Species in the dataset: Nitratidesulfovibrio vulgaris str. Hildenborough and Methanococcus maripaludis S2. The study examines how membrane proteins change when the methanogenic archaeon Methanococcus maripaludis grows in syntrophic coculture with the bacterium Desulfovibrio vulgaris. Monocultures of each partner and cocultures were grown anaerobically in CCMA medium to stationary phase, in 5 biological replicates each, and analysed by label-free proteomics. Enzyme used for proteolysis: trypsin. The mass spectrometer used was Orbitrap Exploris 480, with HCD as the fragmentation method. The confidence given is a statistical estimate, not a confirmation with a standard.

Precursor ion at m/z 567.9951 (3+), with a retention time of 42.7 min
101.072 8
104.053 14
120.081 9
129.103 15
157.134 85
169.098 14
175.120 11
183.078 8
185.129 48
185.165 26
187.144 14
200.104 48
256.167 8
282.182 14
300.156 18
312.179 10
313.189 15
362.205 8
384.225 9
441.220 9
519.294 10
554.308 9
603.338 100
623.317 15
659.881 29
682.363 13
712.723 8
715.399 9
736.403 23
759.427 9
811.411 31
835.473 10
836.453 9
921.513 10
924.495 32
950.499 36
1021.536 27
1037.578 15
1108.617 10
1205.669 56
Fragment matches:
y10^2+: 603.338
a2: 157.134
y10: 1205.669
b2: 185.129
AQ internal: 200.104
y7: 924.495
y6: 811.411
y11^2+: 659.881
y8: 1037.578
LAQ internal: 313.189
PA internal: 169.098
LPA internal: 282.182
y5: 682.363
y1: 175.120
y9: 1108.617
y2: 312.179
y8^2+: 519.294
y4: 554.308
y12-17^2+: 715.399
y13^2+: 759.427
b4: 384.225
y3: 441.220
imm. Q: 101.072
b3: 256.167
Proposed sequence: ALAQLPALLEQLEHR (prob. 99%)
Elemental formula: C76H128N22O22; Calculated monoisotopic mass: 1700.9574 Da; Matched intensity: 71%; Backbone bonds with an ion: 13 of 14; Source protein: Iron-sulfur cluster-binding protein (DVU_1782, Q72B56); Location: 61-75; Neutral mass: 1700.963 Da; Stretches of unproven order: A1-L2